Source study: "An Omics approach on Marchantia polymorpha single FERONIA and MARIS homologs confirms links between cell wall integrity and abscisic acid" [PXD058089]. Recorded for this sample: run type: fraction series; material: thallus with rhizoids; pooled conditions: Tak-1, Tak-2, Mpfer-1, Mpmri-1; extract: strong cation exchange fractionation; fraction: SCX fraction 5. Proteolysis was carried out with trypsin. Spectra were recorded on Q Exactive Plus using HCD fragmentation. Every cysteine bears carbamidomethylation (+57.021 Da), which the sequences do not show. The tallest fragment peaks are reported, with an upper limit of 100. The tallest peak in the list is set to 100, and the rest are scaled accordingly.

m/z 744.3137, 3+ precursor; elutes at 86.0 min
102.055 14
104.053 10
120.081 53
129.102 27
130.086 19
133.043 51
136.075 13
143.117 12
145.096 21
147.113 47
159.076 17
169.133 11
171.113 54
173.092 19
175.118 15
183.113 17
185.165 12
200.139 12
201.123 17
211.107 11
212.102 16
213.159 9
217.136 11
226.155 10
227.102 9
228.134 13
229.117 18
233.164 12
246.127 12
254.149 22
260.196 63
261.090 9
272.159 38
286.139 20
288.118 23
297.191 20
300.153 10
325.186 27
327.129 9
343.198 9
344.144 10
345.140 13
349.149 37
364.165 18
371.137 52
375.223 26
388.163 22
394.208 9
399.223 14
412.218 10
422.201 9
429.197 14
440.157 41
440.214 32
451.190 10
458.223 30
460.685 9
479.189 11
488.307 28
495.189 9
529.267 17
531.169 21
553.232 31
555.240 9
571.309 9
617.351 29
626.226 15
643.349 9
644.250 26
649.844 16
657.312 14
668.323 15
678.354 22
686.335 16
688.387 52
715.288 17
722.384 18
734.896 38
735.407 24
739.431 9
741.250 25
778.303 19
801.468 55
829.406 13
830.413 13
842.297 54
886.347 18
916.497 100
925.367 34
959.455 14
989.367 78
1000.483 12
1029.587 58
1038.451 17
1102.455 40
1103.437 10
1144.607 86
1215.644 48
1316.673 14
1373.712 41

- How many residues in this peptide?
  20 amino acid residues.

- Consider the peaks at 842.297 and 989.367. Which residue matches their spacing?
  Observed 147.070, residue mass 147.068, matched to phenylalanine (F).

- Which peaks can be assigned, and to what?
  y1 +K	147.113
y3 +GC	364.165
y4 +D	479.189
y5 +M(+15.99)	626.226
y6 +D	741.250
y7 +T	842.297
y8 +F	989.367
y8²⁺	495.189
y9 +L	1102.455
b2 +(-17.03)-QV	211.107
b3 +C	371.137
b4 +C	531.169
b5 +I	644.250
b6 +A	715.288
b8 +NG	886.347
y1-H2O	129.102
y1-NH3	130.086
y7-CH4SO	778.303
y9-CH4SO	1038.451
b9-H2O	925.367
a2	183.113
immonium M	104.053
immonium F	120.081
immonium C(cam)	133.043

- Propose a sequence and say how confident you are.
  (-17.03)-QVCCIANGGSVLFTDM(+15.99)DGCK [99%]

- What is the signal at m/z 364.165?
  At m/z 364.165 the ion is y3, which denotes the last 3 residues (GCK), charge 1+.

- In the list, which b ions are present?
  b2, b3, b4, b5, b6 and b8.

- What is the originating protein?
  Uncharacterized protein (AXG93_2193s1040, A0A176VRI4), residues 52 to 71.